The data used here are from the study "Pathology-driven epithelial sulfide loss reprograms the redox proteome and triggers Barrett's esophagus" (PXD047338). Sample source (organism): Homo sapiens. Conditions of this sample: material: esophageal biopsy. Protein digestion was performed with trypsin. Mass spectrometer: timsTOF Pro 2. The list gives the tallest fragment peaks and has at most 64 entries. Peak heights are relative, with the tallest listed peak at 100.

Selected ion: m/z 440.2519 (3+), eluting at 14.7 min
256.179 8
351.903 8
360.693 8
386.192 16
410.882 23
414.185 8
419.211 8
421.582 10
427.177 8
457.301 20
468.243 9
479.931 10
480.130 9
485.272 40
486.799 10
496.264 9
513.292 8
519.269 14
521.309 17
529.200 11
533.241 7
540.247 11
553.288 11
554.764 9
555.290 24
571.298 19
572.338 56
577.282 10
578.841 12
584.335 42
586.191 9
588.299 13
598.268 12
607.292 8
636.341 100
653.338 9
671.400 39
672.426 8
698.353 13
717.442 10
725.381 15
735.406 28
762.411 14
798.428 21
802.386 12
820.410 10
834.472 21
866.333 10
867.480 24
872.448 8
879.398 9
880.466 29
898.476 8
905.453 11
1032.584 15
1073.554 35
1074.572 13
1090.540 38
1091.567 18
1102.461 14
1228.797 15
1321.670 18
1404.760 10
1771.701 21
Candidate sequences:
1. VKQEVVDVM[+15.9949]KK - confident
Modifications: oxidation on M9 | Bonds covered: 5 of 10 | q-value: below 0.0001 | Order taken from the database: V1-K2, Q3-E4, V8-K11
Peak assignments:
mz,ion
468.243,b4-NH3
485.272,b4
521.309,y4
572.338,y5-CH4SO
584.335,b5
636.341,y5
735.406,y6
798.428,b7
834.472,y7
880.466,b8-NH3
1073.554,y9-H2O
1091.567,y9